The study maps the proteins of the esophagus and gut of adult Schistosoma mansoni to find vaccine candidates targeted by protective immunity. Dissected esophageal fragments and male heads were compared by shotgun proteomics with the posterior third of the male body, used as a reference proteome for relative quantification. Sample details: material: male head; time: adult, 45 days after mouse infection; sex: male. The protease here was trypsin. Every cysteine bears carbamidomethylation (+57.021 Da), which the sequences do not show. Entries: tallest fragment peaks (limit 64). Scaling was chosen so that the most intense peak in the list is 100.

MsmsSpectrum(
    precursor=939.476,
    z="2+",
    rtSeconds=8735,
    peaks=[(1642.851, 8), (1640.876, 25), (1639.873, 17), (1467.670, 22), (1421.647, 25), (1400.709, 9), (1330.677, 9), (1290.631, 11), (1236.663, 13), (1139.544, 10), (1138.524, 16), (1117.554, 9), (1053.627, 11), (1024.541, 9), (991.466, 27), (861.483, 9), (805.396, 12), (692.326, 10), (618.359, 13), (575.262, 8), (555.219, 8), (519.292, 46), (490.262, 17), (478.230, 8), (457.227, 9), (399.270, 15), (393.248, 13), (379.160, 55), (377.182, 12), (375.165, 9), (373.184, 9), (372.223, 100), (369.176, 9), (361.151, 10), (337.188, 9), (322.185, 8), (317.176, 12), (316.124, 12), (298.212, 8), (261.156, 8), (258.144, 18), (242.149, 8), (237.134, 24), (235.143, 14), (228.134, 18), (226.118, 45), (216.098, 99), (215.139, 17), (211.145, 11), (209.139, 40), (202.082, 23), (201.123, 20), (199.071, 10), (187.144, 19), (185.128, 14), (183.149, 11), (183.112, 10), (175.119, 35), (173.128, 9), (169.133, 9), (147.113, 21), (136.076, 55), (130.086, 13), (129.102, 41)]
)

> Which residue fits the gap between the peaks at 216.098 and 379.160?
With a residue mass of 163.063, tyrosine (Y) matches the gap of 163.062.

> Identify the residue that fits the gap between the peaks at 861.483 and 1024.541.
The step is 163.058; tyrosine (Y) has residue mass 163.063 and matches it.

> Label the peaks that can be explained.
147.113 [y1]; 372.223 [y3]; 519.292 [y4]; 618.359 [y5]; 861.483 [y8]; 1024.541 [y9]; 1400.709 [y13]; 216.098 [b2]; 379.160 [b3]; 478.230 [b4]; 129.102 [y1-H2O]; 130.086 [y1-NH3]; 258.144 [y2-NH3]; 199.071 [b2-NH3]; 361.151 [b3-H2O]; 373.184 [internal FPQ]; 377.182 [internal NYV]; 136.076 [immonium Y]

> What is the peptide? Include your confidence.
TNYVASFAYGSVVFPQK (confidence 0.99)

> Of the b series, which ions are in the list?
b2, b3 and b4.

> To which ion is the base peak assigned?
At m/z 372.223 the ion is y3, which denotes the last 3 residues (PQK), charge 1+.

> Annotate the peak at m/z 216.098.
The signal at m/z 216.098 corresponds to b2, namely the first 2 residues (TN), charge 1+.